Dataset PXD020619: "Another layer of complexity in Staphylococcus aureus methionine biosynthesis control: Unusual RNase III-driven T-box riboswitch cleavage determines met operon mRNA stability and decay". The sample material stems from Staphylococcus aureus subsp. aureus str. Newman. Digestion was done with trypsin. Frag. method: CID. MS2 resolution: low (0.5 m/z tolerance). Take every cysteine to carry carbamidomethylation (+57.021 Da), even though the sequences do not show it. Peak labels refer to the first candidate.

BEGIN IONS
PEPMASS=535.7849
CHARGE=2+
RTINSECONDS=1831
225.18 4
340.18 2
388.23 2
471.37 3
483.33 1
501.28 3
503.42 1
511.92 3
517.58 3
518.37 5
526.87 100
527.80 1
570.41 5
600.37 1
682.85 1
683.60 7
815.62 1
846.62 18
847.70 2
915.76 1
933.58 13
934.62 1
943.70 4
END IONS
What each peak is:
471.37: y4
570.41: y5
683.60: y6
846.62: y7
933.58: y8
225.18: b2
388.23: b3
501.28: b4
600.37: b5
340.18: y3-17
483.33: b4-18
526.87: prec-18^2+
847.70: y7 13C
934.62: y8 13C
Possible identities:
#1 HSYLVNTAR[Label:13C(6)15N(4)], near certain
Mods: a heavy SILAC label on R9
Molecular formula: C40[13C]6H73N11[15N]4O14
Share of listed intensity explained: 89%
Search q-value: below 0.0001
Organism: Staphylococcus aureus
Residues the ladder does not order: N6-R9